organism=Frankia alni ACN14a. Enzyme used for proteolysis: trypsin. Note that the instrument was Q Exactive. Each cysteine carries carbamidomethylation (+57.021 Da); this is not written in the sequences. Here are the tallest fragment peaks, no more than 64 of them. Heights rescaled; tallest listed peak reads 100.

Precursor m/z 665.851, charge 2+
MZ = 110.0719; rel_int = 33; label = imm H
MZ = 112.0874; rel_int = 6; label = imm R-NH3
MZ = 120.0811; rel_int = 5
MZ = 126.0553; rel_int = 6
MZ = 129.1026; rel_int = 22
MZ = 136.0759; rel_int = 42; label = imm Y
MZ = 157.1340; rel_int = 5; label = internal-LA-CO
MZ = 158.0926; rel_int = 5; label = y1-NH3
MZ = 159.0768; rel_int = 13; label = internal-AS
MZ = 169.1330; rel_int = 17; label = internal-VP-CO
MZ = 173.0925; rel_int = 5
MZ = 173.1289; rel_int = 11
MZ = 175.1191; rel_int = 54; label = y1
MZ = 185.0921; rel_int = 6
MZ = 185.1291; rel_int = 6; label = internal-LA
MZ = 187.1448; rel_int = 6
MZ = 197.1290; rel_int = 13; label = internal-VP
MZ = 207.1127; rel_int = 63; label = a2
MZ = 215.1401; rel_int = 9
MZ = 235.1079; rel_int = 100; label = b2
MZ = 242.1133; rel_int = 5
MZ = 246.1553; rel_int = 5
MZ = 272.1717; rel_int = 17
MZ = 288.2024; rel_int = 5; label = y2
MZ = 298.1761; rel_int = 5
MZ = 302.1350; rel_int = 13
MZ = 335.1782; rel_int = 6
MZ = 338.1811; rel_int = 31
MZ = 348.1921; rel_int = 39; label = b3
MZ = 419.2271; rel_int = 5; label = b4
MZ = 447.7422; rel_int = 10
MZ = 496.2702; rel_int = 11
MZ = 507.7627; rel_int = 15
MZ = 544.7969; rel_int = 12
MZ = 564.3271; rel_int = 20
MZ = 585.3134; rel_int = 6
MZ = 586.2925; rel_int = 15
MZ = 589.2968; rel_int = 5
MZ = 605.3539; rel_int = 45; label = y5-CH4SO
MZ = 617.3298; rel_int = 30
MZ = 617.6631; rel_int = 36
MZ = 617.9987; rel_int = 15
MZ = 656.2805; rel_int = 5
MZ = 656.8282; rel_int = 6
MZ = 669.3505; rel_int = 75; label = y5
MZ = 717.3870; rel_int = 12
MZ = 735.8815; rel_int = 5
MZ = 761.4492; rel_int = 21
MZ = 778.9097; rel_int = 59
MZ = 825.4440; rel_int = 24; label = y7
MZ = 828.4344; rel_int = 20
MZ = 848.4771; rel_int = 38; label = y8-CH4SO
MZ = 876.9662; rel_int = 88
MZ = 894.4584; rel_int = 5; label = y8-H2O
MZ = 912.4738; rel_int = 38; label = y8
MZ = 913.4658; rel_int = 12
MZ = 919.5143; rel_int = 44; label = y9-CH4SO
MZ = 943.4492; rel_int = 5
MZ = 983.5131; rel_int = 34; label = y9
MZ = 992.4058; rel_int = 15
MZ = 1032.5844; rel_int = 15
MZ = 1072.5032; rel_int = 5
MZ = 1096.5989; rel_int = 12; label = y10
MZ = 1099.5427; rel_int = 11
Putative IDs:
- AYLASGVPM(ox)HLR - 99%
Calculated mass: 1329.6863 Da | Protein's organism: Frankia alni | Precursor neutral mass: 1329.687 Da | Residues whose order the peaks leave open: A1-Y2, G6-V7, P8-H10